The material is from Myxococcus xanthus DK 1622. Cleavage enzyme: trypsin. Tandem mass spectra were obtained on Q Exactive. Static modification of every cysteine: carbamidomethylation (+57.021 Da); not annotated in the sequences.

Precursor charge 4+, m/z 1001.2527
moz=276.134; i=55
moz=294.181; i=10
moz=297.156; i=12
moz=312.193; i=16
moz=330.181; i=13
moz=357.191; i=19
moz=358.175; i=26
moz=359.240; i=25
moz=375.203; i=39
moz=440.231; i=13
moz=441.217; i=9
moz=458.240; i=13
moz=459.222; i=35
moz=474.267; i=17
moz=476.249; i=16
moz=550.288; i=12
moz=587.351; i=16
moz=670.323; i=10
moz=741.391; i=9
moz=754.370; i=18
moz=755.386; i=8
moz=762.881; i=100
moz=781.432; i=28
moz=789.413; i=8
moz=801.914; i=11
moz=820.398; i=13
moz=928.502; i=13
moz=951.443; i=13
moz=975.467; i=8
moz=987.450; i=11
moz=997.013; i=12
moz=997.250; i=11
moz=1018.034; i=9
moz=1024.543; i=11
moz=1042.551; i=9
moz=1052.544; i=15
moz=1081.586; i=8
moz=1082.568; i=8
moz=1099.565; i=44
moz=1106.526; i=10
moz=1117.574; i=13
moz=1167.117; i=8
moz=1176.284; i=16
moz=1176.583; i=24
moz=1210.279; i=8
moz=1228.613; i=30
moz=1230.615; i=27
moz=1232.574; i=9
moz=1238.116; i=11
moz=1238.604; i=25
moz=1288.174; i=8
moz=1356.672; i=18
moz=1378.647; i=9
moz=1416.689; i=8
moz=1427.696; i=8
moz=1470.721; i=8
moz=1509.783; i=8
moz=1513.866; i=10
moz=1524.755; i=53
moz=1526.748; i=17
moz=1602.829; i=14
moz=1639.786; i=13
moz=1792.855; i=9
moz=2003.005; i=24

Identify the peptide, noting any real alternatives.
1) QFVTPLTFQALSGHPVLTDYFDPAQEGNFGHLDLAR (secure)

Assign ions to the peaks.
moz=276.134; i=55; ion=b2
moz=294.181; i=10; ion=y5++
moz=297.156; i=12; ion=internal PAQ
moz=312.193; i=16; ion=internal TPL
moz=330.181; i=13; ion=?
moz=357.191; i=19; ion=b3-H2O
moz=358.175; i=26; ion=b3-NH3
moz=359.240; i=25; ion=y3
moz=375.203; i=39; ion=b3
moz=440.231; i=13; ion=?
moz=441.217; i=9; ion=?
moz=458.240; i=13; ion=b4-H2O
moz=459.222; i=35; ion=b4-NH3
moz=474.267; i=17; ion=y4
moz=476.249; i=16; ion=b4
moz=550.288; i=12; ion=y10++
moz=587.351; i=16; ion=y5
moz=670.323; i=10; ion=y12-NH3++
moz=741.391; i=9; ion=?
moz=754.370; i=18; ion=y14-NH3++
moz=755.386; i=8; ion=b14-H2O++
moz=762.881; i=100; ion=y14++
moz=781.432; i=28; ion=y7
moz=789.413; i=8; ion=?
moz=801.914; i=11; ion=?
moz=820.398; i=13; ion=y15++
moz=928.502; i=13; ion=y8
moz=951.443; i=13; ion=?
moz=975.467; i=8; ion=y17++
moz=987.450; i=11; ion=?
moz=997.013; i=12; ion=?
moz=997.250; i=11; ion=?
moz=1018.034; i=9; ion=b19-H2O++
moz=1024.543; i=11; ion=y9-H2O
moz=1042.551; i=9; ion=y9
moz=1052.544; i=15; ion=?
moz=1081.586; i=8; ion=?
moz=1082.568; i=8; ion=?
moz=1099.565; i=44; ion=y10
moz=1106.526; i=10; ion=?
moz=1117.574; i=13; ion=?
moz=1167.117; i=8; ion=?
moz=1176.284; i=16; ion=?
moz=1176.583; i=24; ion=?
moz=1210.279; i=8; ion=?
moz=1228.613; i=30; ion=y11
moz=1230.615; i=27; ion=b22-H2O++
moz=1232.574; i=9; ion=?
moz=1238.116; i=11; ion=y22++
moz=1238.604; i=25; ion=?
moz=1288.174; i=8; ion=?
moz=1356.672; i=18; ion=y12
moz=1378.647; i=9; ion=y25++
moz=1416.689; i=8; ion=?
moz=1427.696; i=8; ion=y13
moz=1470.721; i=8; ion=y27++
moz=1509.783; i=8; ion=b14-H2O
moz=1513.866; i=10; ion=?
moz=1524.755; i=53; ion=y14
moz=1526.748; i=17; ion=?
moz=1602.829; i=14; ion=?
moz=1639.786; i=13; ion=y15
moz=1792.855; i=9; ion=?
moz=2003.005; i=24; ion=?

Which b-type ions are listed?
b2, b3 and b4.

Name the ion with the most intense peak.
Peak m/z 762.881 -> y14++: the last 14 residues (PAQEGNFGHLDLAR), charge 2+.